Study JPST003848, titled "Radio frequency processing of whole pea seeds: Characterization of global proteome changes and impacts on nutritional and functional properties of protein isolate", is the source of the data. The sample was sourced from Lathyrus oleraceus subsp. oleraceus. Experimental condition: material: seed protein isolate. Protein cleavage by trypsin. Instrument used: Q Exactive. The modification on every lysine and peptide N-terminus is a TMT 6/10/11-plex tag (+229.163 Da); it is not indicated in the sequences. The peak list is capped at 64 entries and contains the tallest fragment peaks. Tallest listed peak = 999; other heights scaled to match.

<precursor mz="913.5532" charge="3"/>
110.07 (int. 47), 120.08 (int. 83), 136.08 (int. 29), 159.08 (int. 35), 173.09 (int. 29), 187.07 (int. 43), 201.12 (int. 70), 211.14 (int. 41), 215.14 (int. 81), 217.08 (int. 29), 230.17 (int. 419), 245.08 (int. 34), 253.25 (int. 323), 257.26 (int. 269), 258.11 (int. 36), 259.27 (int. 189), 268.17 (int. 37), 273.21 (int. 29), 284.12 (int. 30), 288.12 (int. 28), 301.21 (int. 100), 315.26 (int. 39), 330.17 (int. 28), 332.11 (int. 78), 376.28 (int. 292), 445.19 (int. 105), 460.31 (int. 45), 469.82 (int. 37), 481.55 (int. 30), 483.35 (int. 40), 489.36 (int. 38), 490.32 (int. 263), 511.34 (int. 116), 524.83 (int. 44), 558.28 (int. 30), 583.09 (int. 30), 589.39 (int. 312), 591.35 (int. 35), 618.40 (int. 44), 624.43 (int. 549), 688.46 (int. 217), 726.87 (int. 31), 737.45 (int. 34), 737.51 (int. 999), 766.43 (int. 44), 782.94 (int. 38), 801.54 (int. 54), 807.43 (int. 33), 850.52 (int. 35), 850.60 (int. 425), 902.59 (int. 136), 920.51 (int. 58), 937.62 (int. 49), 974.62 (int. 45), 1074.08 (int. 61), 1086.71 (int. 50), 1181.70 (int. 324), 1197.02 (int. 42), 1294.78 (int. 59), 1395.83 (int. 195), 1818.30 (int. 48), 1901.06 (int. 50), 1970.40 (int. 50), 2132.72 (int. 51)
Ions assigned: 376.28 y1 +K, 490.32 y2 +N, 589.39 y3 +V, 688.46 y4 +V, 801.54 y5 +L, 902.59 y6 +T, 1086.71 y8 +LA, 301.21 b1 +A, 511.34 b3 +PL, 624.43 b4 +L, 737.51 b5 +I, 850.60 b6 +I, 937.62 b7 +S, 1181.70 b9 +ED, 1294.78 b10 +I, 1395.83 b11 +T, 273.21 a1, 483.35 a3, 159.08 internal TG, 173.09 internal AT, 187.07 internal GE, 201.12 internal IS, 211.14 internal PL, 215.14 internal IT, 217.08 internal SE, 245.08 internal ED, 258.11 internal GEA, 288.12 internal TGE, 330.17 internal ISE, 332.11 internal SED, 445.19 internal ISED, 230.17 whole tag
Proposed peptide: APLLIISEDITGEALATLVVNK, probability 99%
Formula: C119[13C]8H218N26[15N]2O37
Precursor error: +4.8 ppm
Matched intensity: 73%
Bond coverage: 16 of 21
Protein match: RuBisCO large subunit-binding protein subunit alpha, chloroplastic (P08926)